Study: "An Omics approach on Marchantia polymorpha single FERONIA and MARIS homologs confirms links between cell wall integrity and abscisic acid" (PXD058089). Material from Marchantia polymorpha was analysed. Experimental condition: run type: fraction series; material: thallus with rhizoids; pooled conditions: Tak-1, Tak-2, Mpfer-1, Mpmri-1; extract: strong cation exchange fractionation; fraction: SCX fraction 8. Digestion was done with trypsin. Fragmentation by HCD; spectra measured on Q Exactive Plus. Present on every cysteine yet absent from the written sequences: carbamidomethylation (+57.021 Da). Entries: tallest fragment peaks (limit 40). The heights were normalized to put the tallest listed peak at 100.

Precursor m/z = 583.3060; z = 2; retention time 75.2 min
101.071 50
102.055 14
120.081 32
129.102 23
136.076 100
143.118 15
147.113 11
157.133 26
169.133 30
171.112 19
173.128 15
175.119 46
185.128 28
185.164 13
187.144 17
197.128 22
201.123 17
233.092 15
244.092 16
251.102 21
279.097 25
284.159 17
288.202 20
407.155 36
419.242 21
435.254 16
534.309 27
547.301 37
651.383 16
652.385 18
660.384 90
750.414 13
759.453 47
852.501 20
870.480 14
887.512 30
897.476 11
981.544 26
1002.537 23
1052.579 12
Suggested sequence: YDQVLQMIR
Confidence: high
Lower-ranked matches: none close
Calculated mass: 1164.5961 Da
Bonds covered: 8 of 8
Measured neutral mass: 1164.597 Da
Ion assignments: 101.071 immonium Q | 136.076 immonium Y | 175.119 y1 | 244.092 int(DQ) | 251.102 a2 | 279.097 b2 | 288.202 y2 | 407.155 b3 | 419.242 y3 | 547.301 y4 | 660.384 y5 | 759.453 y6 | 870.480 y7-NH3 | 887.512 y7 | 1002.537 y8